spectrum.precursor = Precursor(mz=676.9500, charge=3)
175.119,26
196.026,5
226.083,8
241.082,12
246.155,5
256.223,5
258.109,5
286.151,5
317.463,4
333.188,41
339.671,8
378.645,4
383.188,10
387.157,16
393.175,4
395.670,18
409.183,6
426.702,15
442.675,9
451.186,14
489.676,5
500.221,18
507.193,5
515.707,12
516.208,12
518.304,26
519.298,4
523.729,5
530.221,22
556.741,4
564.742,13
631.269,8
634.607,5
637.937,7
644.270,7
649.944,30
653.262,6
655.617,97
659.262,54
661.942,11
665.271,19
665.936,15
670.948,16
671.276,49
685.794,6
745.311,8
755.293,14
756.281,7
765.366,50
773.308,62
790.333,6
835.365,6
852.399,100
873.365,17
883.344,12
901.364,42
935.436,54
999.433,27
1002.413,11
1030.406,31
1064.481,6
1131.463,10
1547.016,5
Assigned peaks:
m/z 175.119: y(1)
m/z 246.155: y(2)
m/z 258.109: int(QE)
m/z 286.151: b(2)
m/z 333.188: y(3)
m/z 339.671: y(5) 2+
m/z 378.645: b(6)-NH3 2+
m/z 383.188: y(6) 2+
m/z 387.157: b(6) 2+
m/z 426.702: y(7) 2+
m/z 442.675: b(7)-NH3 2+
m/z 451.186: b(7) 2+
m/z 500.221: y(8) 2+
m/z 507.193: b(8)-NH3 2+
m/z 515.707: b(8) 2+
m/z 516.208: b(8) 2+ isotope
m/z 518.304: y(4)
m/z 530.221: b(4)
m/z 564.742: y(9) 2+
m/z 631.269: a(5)
m/z 655.617: parent-CH4SO 3+
m/z 659.262: b(5)
m/z 670.948: parent-H2O 3+
m/z 671.276: parent-NH3 3+
m/z 685.794: y(11) 2+
m/z 745.311: a(6)
m/z 755.293: b(6)-H2O
m/z 765.366: y(6)
m/z 773.308: b(6)
m/z 835.365: y(7)-NH3
m/z 852.399: y(7)
m/z 873.365: a(7)
m/z 901.364: b(7)
m/z 935.436: y(8)-CH4SO
m/z 999.433: y(8)
m/z 1002.413: a(8)
m/z 1030.406: b(8)
m/z 1064.481: y(9)-CH4SO
Best hit: ERDEENQEM(+15.99)SSC(+57.02)K(+57.02)SAR (fairly confident)
Formula: C75H125N27O35S2
Bonds covered: 13 of 15
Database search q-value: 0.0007
Protein: Nibrin (NBN, O60934)
Organism: Homo sapiens
Order not fixed by the main ion series: E1-R2, D3-E4

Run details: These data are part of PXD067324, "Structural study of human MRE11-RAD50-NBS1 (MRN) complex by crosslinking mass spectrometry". The sample was obtained from Homo sapiens. The sample: material: purified recombinant MRN complex with ATM and DNA; strain: Expi293F (expression host); treatment: BS3 crosslinking with 80 bp dsDNA, ATP and ATM; extract: in-gel trypsin digest. Proteins were digested with trypsin. Acquisition instrument: Orbitrap Exploris 480. Note that fragments of known charge are reported as if singly charged.